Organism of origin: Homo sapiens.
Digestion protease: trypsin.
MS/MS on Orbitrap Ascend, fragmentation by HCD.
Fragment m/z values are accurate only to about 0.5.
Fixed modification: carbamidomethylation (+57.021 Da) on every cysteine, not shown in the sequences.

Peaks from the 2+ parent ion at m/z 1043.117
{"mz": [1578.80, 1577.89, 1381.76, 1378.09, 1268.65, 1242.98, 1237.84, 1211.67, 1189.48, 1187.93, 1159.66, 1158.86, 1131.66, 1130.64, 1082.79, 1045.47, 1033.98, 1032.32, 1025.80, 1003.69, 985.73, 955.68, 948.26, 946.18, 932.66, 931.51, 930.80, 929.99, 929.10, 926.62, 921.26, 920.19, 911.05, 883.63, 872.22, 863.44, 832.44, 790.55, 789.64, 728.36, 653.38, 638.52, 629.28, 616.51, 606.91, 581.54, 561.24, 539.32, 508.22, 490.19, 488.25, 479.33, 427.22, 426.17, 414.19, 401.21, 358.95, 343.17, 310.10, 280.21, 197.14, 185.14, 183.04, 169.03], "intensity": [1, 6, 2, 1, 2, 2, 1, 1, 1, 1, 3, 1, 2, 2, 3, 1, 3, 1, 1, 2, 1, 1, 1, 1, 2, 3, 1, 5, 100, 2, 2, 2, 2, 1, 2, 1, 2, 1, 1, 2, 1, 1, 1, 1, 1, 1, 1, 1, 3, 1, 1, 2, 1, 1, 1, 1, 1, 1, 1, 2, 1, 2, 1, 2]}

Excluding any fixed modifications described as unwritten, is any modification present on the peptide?
Yes. To be listed: a heavy SILAC label on R4 and a heavy SILAC label on R19.

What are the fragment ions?
185.14 y1+, 926.62 y8+, 1082.79 y10+, 1268.65 y12+, 1381.76 y13+, 1577.89 y15+, 929.10 y17++, 508.22 b4+, 1003.69 b9+, 1159.66 b11+, 280.21 y2-H2O+, 920.19 y17-H2O++, 1033.98 precursor-H2O++, 1578.80 y15+ iso1

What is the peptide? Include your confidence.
{"IDLR[Label:13C(6)15N(4)]PVLGEGVPILASFLR[Label:13C(6)15N(4)]": 0.99}

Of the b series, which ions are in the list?
b4, b9 and b11.